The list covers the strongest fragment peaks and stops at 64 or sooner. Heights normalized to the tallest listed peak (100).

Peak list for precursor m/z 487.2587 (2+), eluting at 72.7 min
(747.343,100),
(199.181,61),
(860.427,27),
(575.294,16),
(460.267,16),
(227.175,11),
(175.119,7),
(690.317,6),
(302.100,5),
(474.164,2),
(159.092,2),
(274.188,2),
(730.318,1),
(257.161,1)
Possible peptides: {"LLGDDWVR": "99%"}
Calculated monoisotopic mass: 972.5029 Da; Error: -0.0 ppm; Share of listed intensity explained: 98%; Bond coverage: 7 of 7; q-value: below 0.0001; Observed mass: 972.503 Da; Residues whose order the peaks leave open: none
Ion assignments: 747.343 (y6); 199.181 (a2); 860.427 (y7); 575.294 (y4); 460.267 (y3); 227.175 (b2); 175.119 (y1); 690.317 (y5); 474.164 (GDDW internal); 159.092 (imm(W)); 274.188 (y2); 730.318 (y6-NH3); 257.161 (y2-NH3)

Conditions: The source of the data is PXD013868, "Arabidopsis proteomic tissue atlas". The biological material was derived from Arabidopsis thaliana. The proteins underwent trypsin digestion. The peptide ions were fragmented by HCD; the mass spectrometer was Q Exactive HF.